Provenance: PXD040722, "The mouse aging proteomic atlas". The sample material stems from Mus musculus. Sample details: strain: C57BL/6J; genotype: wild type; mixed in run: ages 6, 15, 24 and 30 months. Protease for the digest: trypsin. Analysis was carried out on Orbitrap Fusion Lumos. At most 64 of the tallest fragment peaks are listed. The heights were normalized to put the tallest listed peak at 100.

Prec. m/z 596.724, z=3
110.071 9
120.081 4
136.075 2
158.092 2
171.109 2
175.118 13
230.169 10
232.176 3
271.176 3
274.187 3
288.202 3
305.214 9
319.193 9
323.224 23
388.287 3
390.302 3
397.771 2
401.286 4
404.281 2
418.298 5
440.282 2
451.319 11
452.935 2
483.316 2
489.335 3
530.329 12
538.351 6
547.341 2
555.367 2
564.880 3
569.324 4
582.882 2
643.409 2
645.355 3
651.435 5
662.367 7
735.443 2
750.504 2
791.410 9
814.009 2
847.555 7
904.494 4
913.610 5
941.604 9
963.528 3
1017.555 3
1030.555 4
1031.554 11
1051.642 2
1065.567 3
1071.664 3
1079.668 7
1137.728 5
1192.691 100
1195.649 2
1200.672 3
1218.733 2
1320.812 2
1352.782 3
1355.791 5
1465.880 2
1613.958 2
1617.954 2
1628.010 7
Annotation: y1 +K(+304.21) at 451.319, y2 +S at 538.351, y3 +L at 651.435, y4 +V at 750.504, y5 +P at 847.555, y7 +GF at 1051.642, b2^2 +(+304.21)-K(+304.21)G at 397.771, b3 +F at 941.604, b5 +PV at 1137.728, b7-NH3 at 1320.812, a3 at 913.610, immonium F at 120.081, whole tag at 305.214
Best candidate: (+304.21)-K(+304.21)GFPVLSK(+304.21) (0.99)
PTMs: a TMTpro tag on the N-terminus, a TMTpro tag on K1 and a TMTpro tag on K8
Chemical formula: C66[13C]21H145N13[15N]6O19
Calculated mass: 1787.1491 Da
Explained intensity: 17%
Backbone bonds with an ion: 7 of 7
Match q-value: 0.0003
Observed mass: 1787.150 Da
Order not fixed by the main ion series: none